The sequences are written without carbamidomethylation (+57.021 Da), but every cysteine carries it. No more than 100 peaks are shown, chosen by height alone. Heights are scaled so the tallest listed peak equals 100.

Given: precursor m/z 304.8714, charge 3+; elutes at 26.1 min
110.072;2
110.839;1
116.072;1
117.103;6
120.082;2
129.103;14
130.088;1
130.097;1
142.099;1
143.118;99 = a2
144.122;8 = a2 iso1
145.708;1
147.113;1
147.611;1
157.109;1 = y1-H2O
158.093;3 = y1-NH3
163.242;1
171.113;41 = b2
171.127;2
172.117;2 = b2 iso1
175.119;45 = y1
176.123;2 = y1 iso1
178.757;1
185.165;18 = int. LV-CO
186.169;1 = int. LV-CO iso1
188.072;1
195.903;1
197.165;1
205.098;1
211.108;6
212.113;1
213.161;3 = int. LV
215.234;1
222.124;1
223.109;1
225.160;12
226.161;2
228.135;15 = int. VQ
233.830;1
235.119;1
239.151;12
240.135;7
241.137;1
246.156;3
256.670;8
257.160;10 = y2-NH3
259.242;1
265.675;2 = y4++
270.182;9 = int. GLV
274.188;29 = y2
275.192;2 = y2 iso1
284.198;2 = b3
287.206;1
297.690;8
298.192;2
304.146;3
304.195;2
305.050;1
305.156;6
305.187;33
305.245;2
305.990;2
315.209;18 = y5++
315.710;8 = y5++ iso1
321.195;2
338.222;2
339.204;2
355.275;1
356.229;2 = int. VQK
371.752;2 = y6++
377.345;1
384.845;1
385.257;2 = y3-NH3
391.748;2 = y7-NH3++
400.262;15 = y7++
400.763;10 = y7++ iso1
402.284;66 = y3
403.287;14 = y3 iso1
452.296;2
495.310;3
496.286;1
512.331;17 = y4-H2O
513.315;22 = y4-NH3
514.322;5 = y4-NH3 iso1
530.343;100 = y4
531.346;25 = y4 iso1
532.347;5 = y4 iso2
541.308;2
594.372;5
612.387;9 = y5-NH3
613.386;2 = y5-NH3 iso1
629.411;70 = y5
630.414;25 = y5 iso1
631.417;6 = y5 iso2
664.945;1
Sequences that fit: {"LGLVQKVR": 0.99}
Theoretical neutral mass: 911.5916 Da | Matched intensity: 80% | Protein: Ubiquitin carboxyl-terminal hydrolase 3 (USP3, Q9Y6I4) | Order not shown by the fragments: none

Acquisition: Species: Homo sapiens. Cleaved with trypsin. MS2 fragmentation method: HCD.